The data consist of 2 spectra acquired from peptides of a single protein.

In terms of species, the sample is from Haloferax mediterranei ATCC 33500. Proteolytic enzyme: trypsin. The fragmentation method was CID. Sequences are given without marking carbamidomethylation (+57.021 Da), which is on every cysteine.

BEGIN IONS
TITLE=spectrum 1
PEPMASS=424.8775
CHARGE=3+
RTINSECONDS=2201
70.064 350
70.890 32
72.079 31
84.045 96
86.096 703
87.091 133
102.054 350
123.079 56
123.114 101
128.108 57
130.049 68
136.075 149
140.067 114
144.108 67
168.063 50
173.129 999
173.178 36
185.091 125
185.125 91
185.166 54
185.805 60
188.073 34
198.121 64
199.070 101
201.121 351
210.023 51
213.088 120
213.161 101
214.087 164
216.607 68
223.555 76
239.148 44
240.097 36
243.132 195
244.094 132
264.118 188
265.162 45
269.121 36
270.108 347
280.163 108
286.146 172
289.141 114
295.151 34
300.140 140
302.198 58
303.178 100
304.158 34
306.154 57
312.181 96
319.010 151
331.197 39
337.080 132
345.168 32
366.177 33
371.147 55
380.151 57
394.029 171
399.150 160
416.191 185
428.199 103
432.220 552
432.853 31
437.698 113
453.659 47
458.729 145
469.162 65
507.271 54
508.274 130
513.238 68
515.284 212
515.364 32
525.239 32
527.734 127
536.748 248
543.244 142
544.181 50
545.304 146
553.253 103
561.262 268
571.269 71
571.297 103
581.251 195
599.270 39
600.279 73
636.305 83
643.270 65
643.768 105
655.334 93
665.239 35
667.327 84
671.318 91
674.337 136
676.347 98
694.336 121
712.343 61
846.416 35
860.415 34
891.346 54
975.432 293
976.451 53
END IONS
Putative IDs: {"SLPDGELEEQR": 0.90}
Assignments: [(303.178, "y2"), (432.220, "y3"), (561.262, "y4"), (674.337, "y5"), (860.415, "y7"), (975.432, "y8"), (536.748, "y9++"), (201.121, "b2"), (599.270, "b6"), (712.343, "b7"), (286.146, "y2-NH3"), (543.244, "y4-H2O"), (527.734, "y9-H2O++"), (280.163, "b3-H2O"), (581.251, "b6-H2O"), (694.336, "b7-H2O"), (173.129, "a2"), (571.269, "a6"), (185.091, "PD-CO internal"), (213.088, "PD internal"), (243.132, "EL internal"), (270.108, "PDG internal"), (399.150, "PDGE internal"), (70.064, "immonium P"), (84.045, "immonium E-H2O"), (86.096, "immonium L/I"), (102.054, "immonium E")]

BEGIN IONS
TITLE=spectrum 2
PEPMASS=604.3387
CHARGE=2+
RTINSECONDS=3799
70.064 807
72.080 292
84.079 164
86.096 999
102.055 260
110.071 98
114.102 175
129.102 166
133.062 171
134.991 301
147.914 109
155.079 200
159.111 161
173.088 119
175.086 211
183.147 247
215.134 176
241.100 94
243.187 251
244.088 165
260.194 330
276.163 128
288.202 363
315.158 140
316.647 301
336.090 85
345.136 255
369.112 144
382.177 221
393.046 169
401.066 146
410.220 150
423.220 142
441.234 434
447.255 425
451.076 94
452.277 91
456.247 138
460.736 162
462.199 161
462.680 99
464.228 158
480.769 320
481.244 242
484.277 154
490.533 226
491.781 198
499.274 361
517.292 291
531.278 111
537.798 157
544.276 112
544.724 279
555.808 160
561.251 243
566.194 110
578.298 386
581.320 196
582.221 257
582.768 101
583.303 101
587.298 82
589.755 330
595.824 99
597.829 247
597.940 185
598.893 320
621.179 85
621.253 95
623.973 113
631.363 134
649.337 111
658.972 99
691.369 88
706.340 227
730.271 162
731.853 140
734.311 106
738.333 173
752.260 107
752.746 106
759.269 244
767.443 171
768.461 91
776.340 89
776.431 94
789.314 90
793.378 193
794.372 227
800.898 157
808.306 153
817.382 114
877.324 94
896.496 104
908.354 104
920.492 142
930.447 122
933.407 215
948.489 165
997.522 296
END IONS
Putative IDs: {"PLTEHIQELK": 0.99}
Assignments: [(260.194, "y2"), (517.292, "y4"), (767.443, "y6"), (896.496, "y7"), (997.522, "y8"), (499.274, "y8++"), (555.808, "y9++"), (441.234, "b4"), (578.298, "b5"), (691.369, "b6"), (410.220, "b7++"), (948.489, "b8"), (531.278, "b9++"), (129.102, "y1-H2O"), (423.220, "b4-H2O"), (183.147, "a2"), (595.824, "precursor-NH3++"), (484.277, "IQEL internal"), (70.064, "immonium P"), (84.079, "immonium K-NH3"), (86.096, "immonium L/I"), (102.055, "immonium E"), (110.071, "immonium H")]

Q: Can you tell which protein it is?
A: Succinate dehydrogenase (sdhB, I3R8D6).

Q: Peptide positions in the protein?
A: SLPDGELEEQR (175-185), PLTEHIQELK (273-282).

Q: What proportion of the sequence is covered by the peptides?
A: The coverage comes to 21 of 293 residues, or 7%.